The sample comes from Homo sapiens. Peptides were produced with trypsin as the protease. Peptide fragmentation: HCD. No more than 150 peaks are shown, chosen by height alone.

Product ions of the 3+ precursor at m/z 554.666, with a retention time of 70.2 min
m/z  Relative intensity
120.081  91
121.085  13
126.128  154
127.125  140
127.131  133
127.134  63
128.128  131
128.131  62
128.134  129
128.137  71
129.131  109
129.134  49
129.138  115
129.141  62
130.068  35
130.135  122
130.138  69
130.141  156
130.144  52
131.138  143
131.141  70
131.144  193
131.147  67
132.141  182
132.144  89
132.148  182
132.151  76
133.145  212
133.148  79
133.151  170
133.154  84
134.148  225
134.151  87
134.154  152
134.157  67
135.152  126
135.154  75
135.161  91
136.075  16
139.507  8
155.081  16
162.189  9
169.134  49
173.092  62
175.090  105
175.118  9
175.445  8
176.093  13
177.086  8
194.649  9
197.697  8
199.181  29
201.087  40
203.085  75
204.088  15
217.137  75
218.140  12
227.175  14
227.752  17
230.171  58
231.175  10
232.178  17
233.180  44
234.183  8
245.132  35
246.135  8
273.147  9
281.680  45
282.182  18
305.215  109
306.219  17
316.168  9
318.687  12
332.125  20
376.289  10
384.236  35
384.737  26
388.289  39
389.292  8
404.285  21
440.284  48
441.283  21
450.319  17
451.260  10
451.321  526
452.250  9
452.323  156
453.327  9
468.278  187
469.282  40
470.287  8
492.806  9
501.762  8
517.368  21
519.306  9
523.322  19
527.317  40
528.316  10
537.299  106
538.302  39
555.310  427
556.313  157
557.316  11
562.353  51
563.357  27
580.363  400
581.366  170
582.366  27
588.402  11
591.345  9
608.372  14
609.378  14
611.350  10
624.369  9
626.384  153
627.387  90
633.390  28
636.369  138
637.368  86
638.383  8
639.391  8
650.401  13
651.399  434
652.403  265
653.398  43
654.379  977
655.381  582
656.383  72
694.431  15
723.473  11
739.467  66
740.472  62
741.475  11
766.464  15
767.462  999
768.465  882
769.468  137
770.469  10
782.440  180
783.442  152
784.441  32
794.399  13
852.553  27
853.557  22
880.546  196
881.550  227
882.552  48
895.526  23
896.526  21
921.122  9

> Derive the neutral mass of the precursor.
Mass (neutral) 1660.976 Da, computed as (m/z − 1.00728) × 3.

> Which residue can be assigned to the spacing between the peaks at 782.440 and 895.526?
Subtraction gives 113.086, which matches the residue mass of leucine or isoleucine (L/I) (113.084).

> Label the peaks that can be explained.
| m/z | ion |
|---|---|
| 126.128 | reporter ion |
| 127.125 | reporter ion |
| 127.131 | reporter ion |
| 127.134 | reporter ion |
| 128.128 | reporter ion |
| 128.131 | reporter ion |
| 128.134 | reporter ion |
| 128.137 | reporter ion |
| 129.131 | reporter ion |
| 129.134 | reporter ion |
| 129.138 | reporter ion |
| 129.141 | reporter ion |
| 130.135 | reporter ion |
| 130.138 | reporter ion |
| 130.141 | reporter ion |
| 130.144 | reporter ion |
| 131.138 | reporter ion |
| 131.141 | reporter ion |
| 131.144 | reporter ion |
| 131.147 | reporter ion |
| 132.141 | reporter ion |
| 132.144 | reporter ion |
| 132.148 | reporter ion |
| 132.151 | reporter ion |
| 133.145 | reporter ion |
| 133.148 | reporter ion |
| 133.151 | reporter ion |
| 133.154 | reporter ion |
| 134.148 | reporter ion |
| 134.151 | reporter ion |
| 134.154 | reporter ion |
| 134.157 | reporter ion |
| 135.152 | reporter ion |
| 135.154 | reporter ion |
| 135.161 | reporter ion |
| 136.075 | Imm-Y |
| 173.092 | AE-CO internal |
| 175.090 | MA-CO internal |
| 176.093 | MA-CO internal isotope |
| 199.181 | LI-CO internal |
| 201.087 | AE internal |
| 203.085 | MA internal |
| 204.088 | MA internal isotope |
| 217.137 | IM-CO internal |
| 218.140 | IM-CO internal isotope |
| 227.175 | LI internal |
| 245.132 | IM internal |
| 246.135 | IM internal isotope |
| 281.680 | y2-H2O(2+) |
| 282.182 | y2-H2O(2+) isotope |
| 305.215 | intact tag |
| 306.219 | intact tag isotope |
| 316.168 | IMA internal |
| 332.125 | MAE internal |
| 440.284 | a1 |
| 441.283 | a1 isotope |
| 451.321 | y1 |
| 452.323 | y1 isotope |
| 453.327 | y1 2nd isotope |
| 468.278 | b1 |
| 469.282 | b1 isotope |
| 470.287 | b1 2nd isotope |
| 527.317 | a2 |
| 528.316 | a2 isotope |
| 537.299 | b2-H2O |
| 538.302 | b2-H2O isotope |
| 562.353 | y2-H2O |
| 563.357 | y2-H2O isotope |
| 580.363 | y2 |
| 581.366 | y2 isotope |
| 582.366 | y2 2nd isotope |
| 626.384 | a3 |
| 627.387 | a3 isotope |
| 633.390 | y3-H2O |
| 636.369 | b3-H2O |
| 637.368 | b3-H2O isotope |
| 651.399 | y3 |
| 652.403 | y3 isotope |
| 654.379 | b3 |
| 655.381 | b3 isotope |
| 656.383 | b3 2nd isotope |
| 739.467 | a4 |
| 740.472 | a4 isotope |
| 741.475 | a4 2nd isotope |
| 767.462 | b4 |
| 768.465 | b4 isotope |
| 769.468 | b4 2nd isotope |
| 770.469 | b4 3rd isotope |
| 782.440 | y4 |
| 783.442 | y4 isotope |
| 784.441 | y4 2nd isotope |
| 852.553 | a5 |
| 853.557 | a5 isotope |
| 880.546 | b5 |
| 895.526 | y5 |
| 896.526 | y5 isotope |

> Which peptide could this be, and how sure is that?
[+304.2071]-YSVLIMAEK[+304.2071], near certain

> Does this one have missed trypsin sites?
Count: 0.